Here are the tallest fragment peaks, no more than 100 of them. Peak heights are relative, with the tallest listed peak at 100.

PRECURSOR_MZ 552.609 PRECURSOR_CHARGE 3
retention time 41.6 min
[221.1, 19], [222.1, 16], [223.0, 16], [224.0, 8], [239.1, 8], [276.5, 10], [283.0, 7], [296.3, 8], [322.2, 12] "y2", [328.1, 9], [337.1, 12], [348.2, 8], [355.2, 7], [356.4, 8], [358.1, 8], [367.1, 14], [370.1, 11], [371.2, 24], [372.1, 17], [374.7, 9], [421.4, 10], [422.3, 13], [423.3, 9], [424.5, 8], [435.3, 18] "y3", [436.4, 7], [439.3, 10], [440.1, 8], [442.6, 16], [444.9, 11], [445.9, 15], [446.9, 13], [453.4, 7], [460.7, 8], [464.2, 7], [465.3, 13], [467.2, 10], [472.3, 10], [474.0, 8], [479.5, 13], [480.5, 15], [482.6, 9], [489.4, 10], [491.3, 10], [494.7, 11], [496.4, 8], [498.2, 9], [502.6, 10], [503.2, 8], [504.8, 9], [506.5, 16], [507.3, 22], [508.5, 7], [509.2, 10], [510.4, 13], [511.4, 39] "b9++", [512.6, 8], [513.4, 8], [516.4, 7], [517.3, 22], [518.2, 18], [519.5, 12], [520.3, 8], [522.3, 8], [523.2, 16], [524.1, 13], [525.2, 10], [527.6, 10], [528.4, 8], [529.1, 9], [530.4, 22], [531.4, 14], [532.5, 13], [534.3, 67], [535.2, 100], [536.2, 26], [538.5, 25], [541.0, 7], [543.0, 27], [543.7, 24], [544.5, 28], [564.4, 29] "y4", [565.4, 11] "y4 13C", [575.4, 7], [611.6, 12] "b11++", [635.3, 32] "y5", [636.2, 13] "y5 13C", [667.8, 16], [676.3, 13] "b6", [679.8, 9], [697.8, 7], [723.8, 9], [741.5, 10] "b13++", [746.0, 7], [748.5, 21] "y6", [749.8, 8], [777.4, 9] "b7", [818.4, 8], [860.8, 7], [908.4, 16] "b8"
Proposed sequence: SELM(ox)AQTMLAELFR
Reliability: probable, 85%
Molecular formula: C71H118N18O23S2
Monoisotopic mass: 1654.8059 Da
Backbone bonds with an ion: 8 of 13
Order not fixed by the main ion series: S1-Q6

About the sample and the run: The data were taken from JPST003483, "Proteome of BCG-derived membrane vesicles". The sample was taken from Mycobacterium tuberculosis variant bovis BCG. The proteomes of membrane vesicles (extracellular vesicles) from Mycobacterium bovis BCG were compared between two culture conditions: static culture in Sauton's medium, used for vaccine production, and planktonic culture in Mueller-Hinton II broth. Two samples came from each condition. Sample details: strain: BCG; material: membrane vesicles; extract: SDS-PAGE in-gel tryptic digest. Digestion enzyme: trypsin. Spectrometer: LTQ Orbitrap Velos Pro. Fragment masses are of low resolution, good to about 0.5 m/z.